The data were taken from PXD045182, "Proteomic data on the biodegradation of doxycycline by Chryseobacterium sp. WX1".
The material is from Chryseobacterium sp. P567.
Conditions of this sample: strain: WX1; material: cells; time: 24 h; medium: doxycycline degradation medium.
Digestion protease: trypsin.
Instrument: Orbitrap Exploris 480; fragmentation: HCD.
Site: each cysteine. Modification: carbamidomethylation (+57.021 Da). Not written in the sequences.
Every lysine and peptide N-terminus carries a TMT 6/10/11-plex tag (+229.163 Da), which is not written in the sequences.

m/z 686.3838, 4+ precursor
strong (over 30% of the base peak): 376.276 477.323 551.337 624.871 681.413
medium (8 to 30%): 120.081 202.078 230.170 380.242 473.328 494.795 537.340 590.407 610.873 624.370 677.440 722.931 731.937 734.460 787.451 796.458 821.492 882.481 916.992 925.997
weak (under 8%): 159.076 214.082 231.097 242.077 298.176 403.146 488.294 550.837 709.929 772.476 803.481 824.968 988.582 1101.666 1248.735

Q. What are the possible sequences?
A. KGDTQIFITEGDSASGSITK 0.99

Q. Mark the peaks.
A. 477.32 -> y2, 624.87 -> b7++, 681.41 -> b8++, 551.34 -> b6++, 376.28 -> y1, 731.94 -> b9++, 494.80 -> b5++, 734.46 -> y5, 882.48 -> b12++, 722.93 -> b9-H2O++, 821.49 -> y6, 590.41 -> y3, 677.44 -> y4, 916.99 -> b13-H2O++, 796.46 -> b10++, 120.08 -> immonium F, 230.17 -> whole tag, 926.00 -> b13++, 787.45 -> b10-H2O++, 380.24 -> b3++, 824.97 -> b11++, 231.10 -> int(TE), 1101.67 -> b6, 1248.74 -> b7, 803.48 -> y6-H2O, 403.15 -> int(TEGD), 159.08 -> int(SA), 988.58 -> b5

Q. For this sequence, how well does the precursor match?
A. The calculated m/z equals 686.3837; accordingly, the error equals +0.2 ppm.